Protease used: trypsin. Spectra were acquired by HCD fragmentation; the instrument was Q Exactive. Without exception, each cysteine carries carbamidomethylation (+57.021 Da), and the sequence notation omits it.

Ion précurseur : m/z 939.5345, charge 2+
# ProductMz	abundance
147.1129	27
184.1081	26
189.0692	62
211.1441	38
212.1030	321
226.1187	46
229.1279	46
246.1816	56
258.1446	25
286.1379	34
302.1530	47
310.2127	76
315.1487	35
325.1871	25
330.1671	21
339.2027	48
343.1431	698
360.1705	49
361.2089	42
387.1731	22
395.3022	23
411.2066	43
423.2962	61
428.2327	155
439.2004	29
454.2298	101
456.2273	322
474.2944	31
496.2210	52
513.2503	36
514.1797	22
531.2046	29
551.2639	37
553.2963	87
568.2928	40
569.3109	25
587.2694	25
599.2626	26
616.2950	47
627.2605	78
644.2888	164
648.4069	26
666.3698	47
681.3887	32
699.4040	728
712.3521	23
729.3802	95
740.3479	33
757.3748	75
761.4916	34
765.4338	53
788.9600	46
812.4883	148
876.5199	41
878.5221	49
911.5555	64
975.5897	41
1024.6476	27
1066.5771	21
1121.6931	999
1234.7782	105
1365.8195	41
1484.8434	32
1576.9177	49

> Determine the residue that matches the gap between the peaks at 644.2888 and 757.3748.
A residue mass of 113.0841, that of leucine or isoleucine (L/I), matches the observed gap of 113.0860.

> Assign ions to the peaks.
y1 +K (147.1129), y2 +V (246.1816), y3 +D (361.2089), y4 +I (474.2944), y6 +PQ (699.4040), y7 +I (812.4883), y8 +V (911.5555), y9 +L (1024.6476), y10 +P (1121.6931), y11 +L (1234.7782), y12 +M (1365.8195), y14 +PN (1576.9177), y14²⁺ (788.9600), b2 +MG (189.0692), b3 +I (302.1530), b5 +PN (513.2503), b6 +M (644.2888), b7 +L (757.3748), b10 +PLV (1066.5771), y6-H2O (681.3887), b5-NH3 (496.2210), b6-NH3 (627.2605), b7-NH3 (740.3479), a6 (616.2950), a7 (729.3802), int PN-CO (184.1081), int IP (211.1441), int PN (212.1030), int PQ (226.1187), int PLV (310.2127), int IPN (325.1871), int IPQ (339.2027), int PNM (343.1431), int LPLV (423.2962), int PQID (454.2298), int IPNM (456.2273), int PQIDV (553.2963), int PLVIPQ (648.4069), int PNMLPL (666.3698)

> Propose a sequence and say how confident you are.
MGIPNMLPLVIPQIDVK (99%)

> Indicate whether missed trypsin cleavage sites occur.
No missed cleavages.

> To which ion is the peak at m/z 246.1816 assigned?
What appears at m/z 246.1816 is y2, namely the last 2 residues (VK), charge 1+.

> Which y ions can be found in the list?
y1, y2, y3, y4, y6, y7, y8, y9, y10, y11, y12 and y14.